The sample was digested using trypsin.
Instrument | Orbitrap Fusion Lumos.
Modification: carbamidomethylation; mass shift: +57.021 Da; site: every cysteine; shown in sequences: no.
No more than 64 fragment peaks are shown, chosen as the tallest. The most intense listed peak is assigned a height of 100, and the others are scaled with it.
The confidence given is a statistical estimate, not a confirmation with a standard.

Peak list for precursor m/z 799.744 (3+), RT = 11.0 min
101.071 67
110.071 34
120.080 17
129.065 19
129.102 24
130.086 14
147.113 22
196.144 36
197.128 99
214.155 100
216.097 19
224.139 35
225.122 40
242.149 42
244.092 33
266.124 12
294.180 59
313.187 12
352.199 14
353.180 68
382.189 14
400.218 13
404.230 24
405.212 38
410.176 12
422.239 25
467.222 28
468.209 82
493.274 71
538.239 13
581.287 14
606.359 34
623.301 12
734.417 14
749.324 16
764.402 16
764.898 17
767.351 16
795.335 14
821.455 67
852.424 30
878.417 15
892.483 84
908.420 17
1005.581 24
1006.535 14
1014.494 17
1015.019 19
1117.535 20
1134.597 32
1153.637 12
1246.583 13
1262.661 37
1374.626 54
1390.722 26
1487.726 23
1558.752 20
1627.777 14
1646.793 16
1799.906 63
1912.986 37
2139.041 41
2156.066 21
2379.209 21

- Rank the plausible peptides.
  QLQDLSGQHQQELASQLAQFK
Conf.: 99%

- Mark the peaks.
  147.11 -> y1; 294.18 -> y2; 422.24 -> y3; 493.27 -> y4; 606.36 -> y5; 734.42 -> y6; 821.46 -> y7; 892.48 -> y8; 1005.58 -> y9; 1134.60 -> y10; 1262.66 -> y11; 1390.72 -> y12; 764.40 -> y13++; 1799.91 -> y16; 1912.99 -> y17; 1014.49 -> y18++; 2156.07 -> y19; 242.15 -> b2; 129.10 -> y1-H2O; 130.09 -> y1-NH3; 404.23 -> y3-H2O; 405.21 -> y3-NH3; 2139.04 -> y19-NH3; 224.14 -> b2-H2O; 225.12 -> b2-NH3; 352.20 -> b3-H2O; 353.18 -> b3-NH3; 467.22 -> b4-H2O; 468.21 -> b4-NH3; 581.29 -> b5-NH3; 852.42 -> b8-H2O; 1117.54 -> b10-H2O; 1246.58 -> b11-NH3; 623.30 -> b11-H2O++; 1374.63 -> b12-H2O; 1487.73 -> b13-H2O; 1558.75 -> b14-H2O; 1646.79 -> b15-NH3; 101.07 -> a1; 214.16 -> a2; 216.10 -> int SQ; 244.09 -> int QD; 266.12 -> int QH; 313.19 -> int QLA; 400.22 -> int LASQ; 410.18 -> int SGQH; 110.07 -> H immonium; 120.08 -> F immonium; 764.90 -> y13++ isotope

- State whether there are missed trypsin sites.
  Zero.

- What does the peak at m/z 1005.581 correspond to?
  The ion y9 gives the peak at m/z 1005.581; it corresponds to the last 9 residues (LASQLAQFK), charge 1+.